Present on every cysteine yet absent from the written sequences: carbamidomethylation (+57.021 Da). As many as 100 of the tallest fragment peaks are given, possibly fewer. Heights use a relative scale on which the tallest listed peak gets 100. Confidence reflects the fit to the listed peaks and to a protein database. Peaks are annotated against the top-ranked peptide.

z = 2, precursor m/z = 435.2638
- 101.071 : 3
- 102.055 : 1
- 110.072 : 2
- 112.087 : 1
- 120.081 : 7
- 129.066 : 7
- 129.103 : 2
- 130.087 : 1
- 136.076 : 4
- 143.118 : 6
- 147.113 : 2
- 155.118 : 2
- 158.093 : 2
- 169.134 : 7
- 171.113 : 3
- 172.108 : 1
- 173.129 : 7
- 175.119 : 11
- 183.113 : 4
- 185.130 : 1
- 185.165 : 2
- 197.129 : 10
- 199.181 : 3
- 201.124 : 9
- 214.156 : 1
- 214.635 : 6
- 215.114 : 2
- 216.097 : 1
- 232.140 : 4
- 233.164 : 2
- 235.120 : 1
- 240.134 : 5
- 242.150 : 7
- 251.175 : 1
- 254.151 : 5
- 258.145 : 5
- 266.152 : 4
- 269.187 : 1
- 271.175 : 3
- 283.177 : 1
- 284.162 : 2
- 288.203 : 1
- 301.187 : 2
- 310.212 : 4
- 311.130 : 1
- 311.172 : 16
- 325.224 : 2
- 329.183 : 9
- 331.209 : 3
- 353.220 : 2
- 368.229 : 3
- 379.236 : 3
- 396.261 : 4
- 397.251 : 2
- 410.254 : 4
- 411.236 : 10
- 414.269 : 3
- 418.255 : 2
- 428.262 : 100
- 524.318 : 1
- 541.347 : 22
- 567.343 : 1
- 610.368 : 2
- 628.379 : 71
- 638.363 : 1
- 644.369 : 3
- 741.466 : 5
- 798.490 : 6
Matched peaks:
* 175.119 = y1 +R
* 232.140 = y2 +G
* 331.209 = y3 +V
* 428.262 = y4 +P
* 214.635 = y4²⁺
* 541.347 = y5 +L
* 271.175 = y5²⁺
* 628.379 = y6 +S
* 741.466 = y7 +L
* 798.490 = y8 +G
* 129.066 = b2 +AG
* 242.150 = b3 +L
* 329.183 = b4 +S
* 158.093 = y1-NH3
* 215.114 = y2-NH3
* 410.254 = y4-H2O
* 411.236 = y4-NH3
* 524.318 = y5-NH3
* 610.368 = y6-H2O
* 311.172 = b4-H2O
* 101.071 = a2
* 214.156 = a3
* 301.187 = a4
* 143.118 = int(GL-CO)
* 169.134 = int(PV-CO)
* 171.113 = int(GL)
* 173.129 = int(LS-CO)
* 183.113 = int(LS-H2O)
* 197.129 = int(PV)
* 201.124 = int(LS)
* 240.134 = int(GLS-H2O)
* 254.151 = int(PVG)
* 258.145 = int(GLS)
* 310.212 = int(LPV)
* 112.087 = imm R-NH3
Candidates, best first:
- AGLSLPVGR - confident
Modified residues: none | Molecular formula: C38H68N12O11 | Theoretical neutral mass: 868.5131 Da | Precursor error: -0.0 ppm | Protein match: Histone H2A (H2AX-L, B9X1S6) | Protein's organism: Bombyx mori

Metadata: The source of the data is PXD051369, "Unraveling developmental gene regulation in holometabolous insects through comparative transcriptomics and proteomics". Organism(s): Bombyx mori. The sample: material: whole animal; time: egg, freshly laid (white); stage: egg. Digestion was done with trypsin. The instrument in this experiment was Orbitrap Exploris 480; ions were fragmented by HCD.